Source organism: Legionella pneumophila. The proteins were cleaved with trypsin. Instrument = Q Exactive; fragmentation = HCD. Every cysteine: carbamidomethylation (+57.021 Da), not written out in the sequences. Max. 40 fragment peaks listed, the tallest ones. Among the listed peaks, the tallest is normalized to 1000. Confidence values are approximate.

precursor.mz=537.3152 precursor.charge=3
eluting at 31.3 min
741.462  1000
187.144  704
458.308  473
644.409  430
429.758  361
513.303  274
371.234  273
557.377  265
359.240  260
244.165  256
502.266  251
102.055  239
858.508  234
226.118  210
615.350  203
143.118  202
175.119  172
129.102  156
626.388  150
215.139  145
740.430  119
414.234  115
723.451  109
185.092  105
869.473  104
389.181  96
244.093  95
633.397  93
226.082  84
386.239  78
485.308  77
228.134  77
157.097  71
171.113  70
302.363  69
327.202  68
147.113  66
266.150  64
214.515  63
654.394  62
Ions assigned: 102.055 E immonium, 143.118 internal GI-CO, 157.097 internal PS-CO, 171.113 internal GI, 175.119 y1, 185.092 internal PS, 226.082 internal NE-H2O, 226.118 b2-H2O, 228.134 internal LN, 244.093 internal NE, 327.202 internal VLN, 359.240 y3, 371.234 y7²⁺, 386.239 a4, 414.234 b4, 458.308 y4, 485.308 a5, 513.303 b5, 557.377 y5, 626.388 b6, 644.409 y6, 723.451 y7-H2O, 740.430 b7, 741.462 y7, 869.473 b8
Putative peptide: DKGIVLNEPSVVALR
Match confidence: 99%
Alternative assignments: n/a
Formula: C71H124N20O22 | Mass error: +2.4 ppm | Protein: Cell shape-determining protein MreB (mreB_1, A0A0C9N220) | Protein positions: 28-42 | Residues the ladder does not order: D1-I4, A13-L14